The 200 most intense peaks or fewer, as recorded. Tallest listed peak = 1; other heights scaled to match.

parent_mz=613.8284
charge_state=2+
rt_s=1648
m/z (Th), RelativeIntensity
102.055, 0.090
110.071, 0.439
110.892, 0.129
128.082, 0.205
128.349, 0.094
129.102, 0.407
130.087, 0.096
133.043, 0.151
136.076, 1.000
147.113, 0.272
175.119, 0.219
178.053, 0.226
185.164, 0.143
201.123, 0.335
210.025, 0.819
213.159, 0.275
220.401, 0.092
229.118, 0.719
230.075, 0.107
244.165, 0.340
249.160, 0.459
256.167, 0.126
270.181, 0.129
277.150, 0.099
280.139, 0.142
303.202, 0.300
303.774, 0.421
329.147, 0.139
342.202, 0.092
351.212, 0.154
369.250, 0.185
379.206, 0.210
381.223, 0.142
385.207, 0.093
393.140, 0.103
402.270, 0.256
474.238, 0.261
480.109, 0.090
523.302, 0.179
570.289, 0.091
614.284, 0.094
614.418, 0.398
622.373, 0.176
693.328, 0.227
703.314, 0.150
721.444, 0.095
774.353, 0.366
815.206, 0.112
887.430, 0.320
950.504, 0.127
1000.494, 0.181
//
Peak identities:
147.113	y1 +K
244.165	y2 +P
381.223	y3 +H
523.302	y5 +AA
622.373	y6 +V
721.444	y7 +V
950.504	y9 +ND
277.150	b2 +IY
129.102	y1-H2O
130.087	y1-NH3
249.160	a2
270.181	int(VVA)
280.139	int(AAH)
329.147	int(NDV)
379.206	int(VAAH)
385.207	int(DVVA)
393.140	int(YND)
110.071	imm H
136.076	imm Y
Suggested sequence: IYNDVVAAHPK 0.99
PTMs: none | Calculated monoisotopic mass: 1225.6455 Da | Share of listed intensity explained: 38% | Bonds covered: 7 of 10 | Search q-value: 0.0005 | Protein match: Tripeptidyl-peptidase 2 (TppII, Q9V6K1) | Residues: 1216-1226

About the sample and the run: Sample origin: Drosophila melanogaster. Recorded for this sample: extract: affinity pull-down. Digestion was done with trypsin. Spectra were acquired by HCD fragmentation; the instrument was Q Exactive.